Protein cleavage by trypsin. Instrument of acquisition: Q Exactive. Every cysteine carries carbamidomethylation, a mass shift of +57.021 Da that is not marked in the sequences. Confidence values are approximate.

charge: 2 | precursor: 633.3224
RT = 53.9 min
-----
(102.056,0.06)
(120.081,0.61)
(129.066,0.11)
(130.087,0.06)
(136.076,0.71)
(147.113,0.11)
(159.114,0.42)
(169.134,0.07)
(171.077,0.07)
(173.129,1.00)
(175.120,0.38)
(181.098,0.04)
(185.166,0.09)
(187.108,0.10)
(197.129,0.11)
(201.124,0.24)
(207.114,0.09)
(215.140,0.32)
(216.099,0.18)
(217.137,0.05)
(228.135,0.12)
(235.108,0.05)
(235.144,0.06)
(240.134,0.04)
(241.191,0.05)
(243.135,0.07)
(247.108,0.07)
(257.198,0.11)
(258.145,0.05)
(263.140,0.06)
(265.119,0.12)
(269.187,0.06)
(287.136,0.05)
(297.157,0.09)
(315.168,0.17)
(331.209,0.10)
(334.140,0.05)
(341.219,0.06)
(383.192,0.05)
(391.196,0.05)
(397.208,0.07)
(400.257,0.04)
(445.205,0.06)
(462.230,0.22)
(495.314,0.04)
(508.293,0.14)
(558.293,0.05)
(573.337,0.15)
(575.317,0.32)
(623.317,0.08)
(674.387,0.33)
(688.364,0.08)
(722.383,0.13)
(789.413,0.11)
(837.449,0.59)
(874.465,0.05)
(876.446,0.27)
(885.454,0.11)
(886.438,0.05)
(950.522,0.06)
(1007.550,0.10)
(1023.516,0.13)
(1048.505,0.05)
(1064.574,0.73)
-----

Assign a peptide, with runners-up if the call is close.
ELFSTDIEGVR, 0.99

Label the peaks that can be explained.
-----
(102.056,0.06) [a1]
(120.081,0.61) [imm. F]
(129.066,0.11) [none]
(130.087,0.06) [none]
(136.076,0.71) [none]
(147.113,0.11) [none]
(159.114,0.42) [none]
(169.134,0.07) [none]
(171.077,0.07) [none]
(173.129,1.00) [none]
(175.120,0.38) [y1]
(181.098,0.04) [none]
(185.166,0.09) [none]
(187.108,0.10) [none]
(197.129,0.11) [none]
(201.124,0.24) [none]
(207.114,0.09) [none]
(215.140,0.32) [a2]
(216.099,0.18) [none]
(217.137,0.05) [none]
(228.135,0.12) [none]
(235.108,0.05) [none]
(235.144,0.06) [none]
(240.134,0.04) [none]
(241.191,0.05) [none]
(243.135,0.07) [b2]
(247.108,0.07) [none]
(257.198,0.11) [none]
(258.145,0.05) [none]
(263.140,0.06) [none]
(265.119,0.12) [none]
(269.187,0.06) [none]
(287.136,0.05) [none]
(297.157,0.09) [none]
(315.168,0.17) [none]
(331.209,0.10) [y3]
(334.140,0.05) [none]
(341.219,0.06) [none]
(383.192,0.05) [none]
(391.196,0.05) [none]
(397.208,0.07) [none]
(400.257,0.04) [none]
(445.205,0.06) [none]
(462.230,0.22) [none]
(495.314,0.04) [none]
(508.293,0.14) [none]
(558.293,0.05) [none]
(573.337,0.15) [y5]
(575.317,0.32) [none]
(623.317,0.08) [none]
(674.387,0.33) [none]
(688.364,0.08) [y6]
(722.383,0.13) [none]
(789.413,0.11) [y7]
(837.449,0.59) [none]
(874.465,0.05) [none]
(876.446,0.27) [y8]
(885.454,0.11) [none]
(886.438,0.05) [none]
(950.522,0.06) [none]
(1007.550,0.10) [none]
(1023.516,0.13) [y9]
(1048.505,0.05) [none]
(1064.574,0.73) [none]
-----
Probably mixed in: SLGGLYVIGTER (2+), giving b2 at 201.124, b3 at 258.145, b4 at 315.168, y4 at 462.230, y5 at 575.317, y6 at 674.387, y7 at 837.449, y9 at 1007.550, y10 at 1064.574